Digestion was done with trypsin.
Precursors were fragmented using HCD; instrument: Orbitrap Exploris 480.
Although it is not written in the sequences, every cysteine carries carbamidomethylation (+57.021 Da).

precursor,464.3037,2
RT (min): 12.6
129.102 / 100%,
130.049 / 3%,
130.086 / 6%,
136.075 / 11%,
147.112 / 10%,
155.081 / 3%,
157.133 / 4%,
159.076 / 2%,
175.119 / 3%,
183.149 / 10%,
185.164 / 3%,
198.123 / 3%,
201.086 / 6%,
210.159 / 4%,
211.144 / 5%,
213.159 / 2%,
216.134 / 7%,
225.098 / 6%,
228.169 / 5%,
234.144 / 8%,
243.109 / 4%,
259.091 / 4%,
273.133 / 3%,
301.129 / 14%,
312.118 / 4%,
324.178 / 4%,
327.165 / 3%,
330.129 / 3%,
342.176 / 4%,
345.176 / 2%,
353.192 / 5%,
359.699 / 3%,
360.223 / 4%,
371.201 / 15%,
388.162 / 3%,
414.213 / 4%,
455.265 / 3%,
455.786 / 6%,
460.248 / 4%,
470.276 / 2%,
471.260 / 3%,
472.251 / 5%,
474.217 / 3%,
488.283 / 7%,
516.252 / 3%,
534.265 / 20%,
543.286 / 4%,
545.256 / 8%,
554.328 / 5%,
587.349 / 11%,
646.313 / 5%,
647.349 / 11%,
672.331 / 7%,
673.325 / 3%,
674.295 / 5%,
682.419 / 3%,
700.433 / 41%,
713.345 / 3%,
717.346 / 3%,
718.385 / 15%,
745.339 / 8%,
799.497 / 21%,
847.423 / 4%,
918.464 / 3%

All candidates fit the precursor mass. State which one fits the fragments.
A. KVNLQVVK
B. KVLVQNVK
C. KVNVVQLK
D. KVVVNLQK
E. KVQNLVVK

KVLVQNVK, option B. b and y ions matched to peaks: 5 for A, 8 for B, 4 for C, 4 for D and 6 for E.

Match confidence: confident, 99%
Peak labels: 129.102 y_1-H2O, 700.433 y_6, 799.497 y_7, 587.349 y_5, 147.112 y_1, 488.283 y_4, 455.786 precursor-NH3^2+, 130.086 y_1-NH3, 228.169 b_2, 211.144 b_2-NH3, 342.176 int VQN, 360.223 y_3, 210.159 b_2-H2O, 471.260 y_4-NH3, 682.419 b_6